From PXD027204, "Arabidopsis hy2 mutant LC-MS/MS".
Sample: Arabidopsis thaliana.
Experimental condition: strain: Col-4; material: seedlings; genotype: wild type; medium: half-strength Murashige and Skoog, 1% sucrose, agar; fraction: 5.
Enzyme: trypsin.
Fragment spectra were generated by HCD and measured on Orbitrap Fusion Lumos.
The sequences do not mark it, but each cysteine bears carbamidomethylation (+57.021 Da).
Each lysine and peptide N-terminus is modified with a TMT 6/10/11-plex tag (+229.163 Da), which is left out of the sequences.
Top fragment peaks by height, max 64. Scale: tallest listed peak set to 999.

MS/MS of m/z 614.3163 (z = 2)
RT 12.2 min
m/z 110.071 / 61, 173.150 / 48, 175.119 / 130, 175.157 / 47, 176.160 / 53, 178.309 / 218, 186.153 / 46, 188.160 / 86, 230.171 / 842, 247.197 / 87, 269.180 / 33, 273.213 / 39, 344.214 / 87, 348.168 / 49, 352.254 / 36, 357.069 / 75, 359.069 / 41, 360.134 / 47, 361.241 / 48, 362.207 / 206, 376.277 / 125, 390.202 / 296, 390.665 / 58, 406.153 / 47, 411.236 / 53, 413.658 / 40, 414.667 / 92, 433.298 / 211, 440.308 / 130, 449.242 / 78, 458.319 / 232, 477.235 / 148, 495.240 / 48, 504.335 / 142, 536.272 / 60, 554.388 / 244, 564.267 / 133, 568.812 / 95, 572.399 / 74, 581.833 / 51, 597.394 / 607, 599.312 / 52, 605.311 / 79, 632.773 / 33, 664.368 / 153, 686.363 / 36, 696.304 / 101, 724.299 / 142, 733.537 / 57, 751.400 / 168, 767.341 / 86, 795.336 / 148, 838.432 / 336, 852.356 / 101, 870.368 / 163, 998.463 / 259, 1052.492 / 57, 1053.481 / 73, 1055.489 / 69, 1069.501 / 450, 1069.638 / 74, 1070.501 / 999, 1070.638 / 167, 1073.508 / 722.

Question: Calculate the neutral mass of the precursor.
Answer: Evaluating 2 × (m/z − 1.00728) gives 1226.618 Da.

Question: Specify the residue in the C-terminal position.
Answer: Lysine, K.

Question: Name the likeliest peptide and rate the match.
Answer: CSSCAGK
Estimated confidence: 99%
Could also be: none

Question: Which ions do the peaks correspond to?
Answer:
230.171	cleaved tag
362.207	a1
376.277	y1
390.202	b1
433.298	y2
449.242	a2
477.235	b2
504.335	y3
536.272	a3
564.267	b3
605.311	p-H2O++
664.368	y4
696.304	a4
724.299	b4
751.400	y5
767.341	a5
795.336	b5
838.432	y6
852.356	b6

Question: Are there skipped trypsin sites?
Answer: Count: 0.

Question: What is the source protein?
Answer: Ferredoxin-2, chloroplastic (FD2, P16972), residues 96 to 102 (not unique: other genes encoding it, 2).